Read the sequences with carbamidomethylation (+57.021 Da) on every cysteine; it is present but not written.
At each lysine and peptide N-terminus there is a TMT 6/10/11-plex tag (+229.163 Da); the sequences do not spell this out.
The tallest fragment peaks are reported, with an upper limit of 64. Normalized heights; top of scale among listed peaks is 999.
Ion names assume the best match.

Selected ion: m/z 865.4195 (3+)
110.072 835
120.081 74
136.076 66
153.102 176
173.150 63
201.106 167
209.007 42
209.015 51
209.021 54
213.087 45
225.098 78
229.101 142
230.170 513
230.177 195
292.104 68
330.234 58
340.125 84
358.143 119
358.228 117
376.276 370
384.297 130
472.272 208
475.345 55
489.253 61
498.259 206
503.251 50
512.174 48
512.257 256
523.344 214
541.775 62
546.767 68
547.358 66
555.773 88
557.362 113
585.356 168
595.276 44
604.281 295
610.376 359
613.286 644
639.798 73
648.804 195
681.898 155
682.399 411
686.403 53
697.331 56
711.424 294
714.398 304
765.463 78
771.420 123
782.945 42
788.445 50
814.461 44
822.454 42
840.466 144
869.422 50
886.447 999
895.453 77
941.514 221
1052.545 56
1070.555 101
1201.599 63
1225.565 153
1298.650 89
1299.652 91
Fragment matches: 110.072 immonium H, 120.081 immonium F, 201.106 internal PM-CO, 225.098 internal HS, 229.101 internal PM, 230.170 whole tag, 330.234 a(1), 340.125 internal DHS, 358.143 internal PME, 358.228 b(1), 376.276 y(1), 472.272 b(2), 503.251 b(7)-H2O++, 512.257 b(7)++, 523.344 y(2), 546.767 b(8)-H2O++, 555.773 b(8)++, 557.362 a(3), 585.356 b(3), 604.281 b(9)-H2O++, 610.376 y(3), 613.286 b(9)++, 639.798 b(10)-H2O++, 648.804 b(10)++, 686.403 a(4), 697.331 b(11)++, 711.424 y(4), 714.398 b(4), 771.420 b(5), 822.454 y(5)-H2O, 840.466 y(5), 869.422 b(6)-NH3, 886.447 b(6), 941.514 y(6), 1052.545 y(7)-H2O, 1070.555 y(7), 1201.599 y(8), 1225.565 b(9), 1298.650 y(9), 1299.652 y(9) isotope
Shortlist:
  QNLEGDHSDAPMETETSFK (99%)
PTMs: only the fixed ones
Molecular formula: C104[13C]8H174N26[15N]2O40S
Calculated mass: 2593.2372 Da
Explained intensity: 78%
Bond coverage: 18 of 18
Protein: Heat shock 70 kDa protein 4L (HSPA4L, O95757)
Taxon: Homo sapiens
Measured neutral mass: 2593.237 Da

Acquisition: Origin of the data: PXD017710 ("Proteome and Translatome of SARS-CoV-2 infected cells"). The biological source of the sample is Homo sapiens. Conditions of this sample: run type: fraction series; material: cells; fraction: 2. Proteolysis was carried out with trypsin. MS instrument: Q Exactive HF | fragmentation: HCD.